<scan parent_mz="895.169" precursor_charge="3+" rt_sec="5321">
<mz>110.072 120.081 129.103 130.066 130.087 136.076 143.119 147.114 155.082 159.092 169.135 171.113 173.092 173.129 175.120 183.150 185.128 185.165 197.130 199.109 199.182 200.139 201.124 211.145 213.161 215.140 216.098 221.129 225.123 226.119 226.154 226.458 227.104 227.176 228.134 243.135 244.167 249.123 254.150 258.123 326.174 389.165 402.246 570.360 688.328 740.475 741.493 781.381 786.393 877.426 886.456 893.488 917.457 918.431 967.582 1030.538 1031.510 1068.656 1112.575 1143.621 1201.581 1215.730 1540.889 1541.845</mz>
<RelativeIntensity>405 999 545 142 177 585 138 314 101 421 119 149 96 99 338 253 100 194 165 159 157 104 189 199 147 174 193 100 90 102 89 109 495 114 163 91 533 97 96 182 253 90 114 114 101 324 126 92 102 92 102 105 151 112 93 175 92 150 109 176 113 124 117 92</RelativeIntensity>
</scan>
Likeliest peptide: WAMLGVAGMLLPEVFTNIGILNVPK
Estimated confidence: 90%
Bond coverage: 13 of 24
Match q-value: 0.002
Observed mass: 2682.485 Da
Residues whose order the peaks leave open: W1-A2, L4-G8, P12-V14, N17-I18, G19-I20, L21-V23
Explained peaks:
ion	m/z
immonium F	120.081
y1-H2O	129.103
y1-NH3	130.087
y1	147.114
immonium W	159.092
y2-H2O	226.154
int(GVA)	228.134
y2	244.167
b2	258.123
int(PEV)	326.174
b3	389.165
y5	570.360
y7	740.475
b8	786.393
b9	917.457
y9	967.582
b10	1030.538
y10	1068.656
b11	1143.621
y11	1215.730
y14	1540.889

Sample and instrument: Proteins were cut into peptides with trypsin. Fragmentation was carried out by HCD.